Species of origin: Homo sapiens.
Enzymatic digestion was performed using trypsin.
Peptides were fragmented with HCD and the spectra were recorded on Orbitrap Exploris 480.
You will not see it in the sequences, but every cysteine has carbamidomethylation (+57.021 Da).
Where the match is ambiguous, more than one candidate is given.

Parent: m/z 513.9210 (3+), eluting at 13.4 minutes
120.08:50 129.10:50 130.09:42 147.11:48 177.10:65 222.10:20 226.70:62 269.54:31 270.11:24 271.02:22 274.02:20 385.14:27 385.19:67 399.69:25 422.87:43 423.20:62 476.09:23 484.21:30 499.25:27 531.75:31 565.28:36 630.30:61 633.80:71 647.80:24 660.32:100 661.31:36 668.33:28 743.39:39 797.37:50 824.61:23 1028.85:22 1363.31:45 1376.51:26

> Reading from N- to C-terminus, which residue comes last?
Lysine, K.

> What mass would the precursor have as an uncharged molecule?
Evaluating 3 × (m/z − 1.00728) gives 1538.741 Da.

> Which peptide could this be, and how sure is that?
GFSRPDHLSCHVK
How sure: very strong, 99%

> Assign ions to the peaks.
660.32 b6; 177.10 a2; 630.30 y5; 797.37 b7; 120.08 immonium F; 129.10 y1-18; 147.11 y1; 130.09 y1-17; 743.39 y6; 668.33 y11(2+); 499.25 b9(2+); 647.80 b11(2+)